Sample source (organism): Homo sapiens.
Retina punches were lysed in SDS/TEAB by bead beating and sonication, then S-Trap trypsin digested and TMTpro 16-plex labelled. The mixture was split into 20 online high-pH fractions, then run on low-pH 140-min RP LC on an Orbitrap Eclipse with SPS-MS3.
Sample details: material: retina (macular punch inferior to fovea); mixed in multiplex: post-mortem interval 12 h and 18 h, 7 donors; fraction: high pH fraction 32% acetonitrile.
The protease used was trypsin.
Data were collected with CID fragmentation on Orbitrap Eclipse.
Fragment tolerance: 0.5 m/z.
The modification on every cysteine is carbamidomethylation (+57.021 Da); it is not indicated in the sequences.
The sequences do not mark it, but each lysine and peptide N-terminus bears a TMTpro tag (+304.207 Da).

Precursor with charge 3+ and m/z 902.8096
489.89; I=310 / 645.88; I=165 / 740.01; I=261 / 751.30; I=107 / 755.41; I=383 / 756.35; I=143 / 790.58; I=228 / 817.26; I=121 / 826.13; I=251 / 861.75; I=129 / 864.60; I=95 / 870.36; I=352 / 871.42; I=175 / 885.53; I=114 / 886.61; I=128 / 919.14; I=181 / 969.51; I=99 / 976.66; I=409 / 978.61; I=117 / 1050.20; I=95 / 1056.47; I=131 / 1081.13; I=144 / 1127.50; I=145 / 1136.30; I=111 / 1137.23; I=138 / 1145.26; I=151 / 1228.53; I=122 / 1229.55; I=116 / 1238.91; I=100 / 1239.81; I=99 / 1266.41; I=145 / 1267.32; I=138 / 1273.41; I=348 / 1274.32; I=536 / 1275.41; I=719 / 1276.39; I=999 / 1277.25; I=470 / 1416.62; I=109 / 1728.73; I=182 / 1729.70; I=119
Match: LQKPSQGMTAADDFFQGTR (confident, 99%)
Molecular formula: C106[13C]14H190N28[15N]4O36S | Calculated mass: 2705.4092 Da | Precursor error: -0.8 ppm | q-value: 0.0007 | Protein match: Dihydropyrimidinase-related protein 1 (CRMP1, Q14194) | Measured neutral mass: 2705.407 Da | Cleavage: one end was not made by the enzyme | Residues whose order the peaks leave open: P4-Q6, G7-M8, F15-R19
Peak labels:
* 976.66 = b13(2+)
* 755.41 = y6
* 870.36 = y7
* 489.89 = b3(2+)
* 740.01 = b8(2+)
* 826.13 = b10(2+)
* 790.58 = b9(2+)
* 1728.73 = y16
* 919.14 = b12(2+)
* 871.42 = y7+i
* 645.88 = b6(2+)
* 1145.26 = y18(2+)
* 1127.50 = y10
* 1081.13 = y17(2+)
* 756.35 = y6+i
* 1056.47 = y9
* 861.75 = b11(2+)
* 1228.53 = y11
* 1729.70 = y16+i
* 978.61 = b3
* 1229.55 = y11+i
* 1136.30 = y18-H2O(2+)
* 1416.62 = y13
* 1050.20 = b14(2+)